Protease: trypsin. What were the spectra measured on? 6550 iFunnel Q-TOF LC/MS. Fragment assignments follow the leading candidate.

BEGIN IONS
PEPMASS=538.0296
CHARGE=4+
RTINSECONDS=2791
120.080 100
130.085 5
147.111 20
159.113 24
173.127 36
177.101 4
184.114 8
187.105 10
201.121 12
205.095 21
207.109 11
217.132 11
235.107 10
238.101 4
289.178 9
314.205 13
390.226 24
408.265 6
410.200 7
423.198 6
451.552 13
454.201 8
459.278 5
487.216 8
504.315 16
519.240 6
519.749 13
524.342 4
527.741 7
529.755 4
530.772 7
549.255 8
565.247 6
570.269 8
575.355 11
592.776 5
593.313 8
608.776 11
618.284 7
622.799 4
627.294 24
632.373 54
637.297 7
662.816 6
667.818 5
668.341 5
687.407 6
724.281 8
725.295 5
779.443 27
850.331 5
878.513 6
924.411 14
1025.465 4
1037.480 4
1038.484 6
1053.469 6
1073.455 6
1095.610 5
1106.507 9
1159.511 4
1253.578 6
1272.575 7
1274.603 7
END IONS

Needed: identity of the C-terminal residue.
Lysine, i.e. K.

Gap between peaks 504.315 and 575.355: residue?
The spacing of 71.040 matches alanine (A), whose residue mass is 71.037.

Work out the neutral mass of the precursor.
With 1.00728 as the proton mass, (m/z − 1.00728) × 4 = 2148.089 Da.

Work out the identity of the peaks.
immonium F = 120.080, y1-NH3 = 130.085, y1 = 147.111, SV-CO internal = 159.113, a2 = 173.127, FG-CO internal = 177.101, SV internal = 187.105, b2 = 201.121, FG internal = 205.095, FS-CO internal = 207.109, FS internal = 235.107, b3 = 314.205, y7^2+ = 390.226, IGDH internal = 423.198, y4 = 504.315, b10^2+ = 519.240, y5 = 575.355, b11^2+ = 592.776, b12-H2O^2+ = 627.294, y6 = 632.373, y7 = 779.443, y8 = 878.513, b9 = 924.411, b10 = 1037.480, b10 iso1 = 1038.484, b12-H2O = 1253.578

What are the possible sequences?
1) TVIGDHGDELFSVFGAPFLK, firm, 99%

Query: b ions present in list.
b2, b3, b9, b10 and b11.

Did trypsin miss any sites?
No missed cleavages.

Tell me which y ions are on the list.
y1, y4, y5, y6, y7 and y8.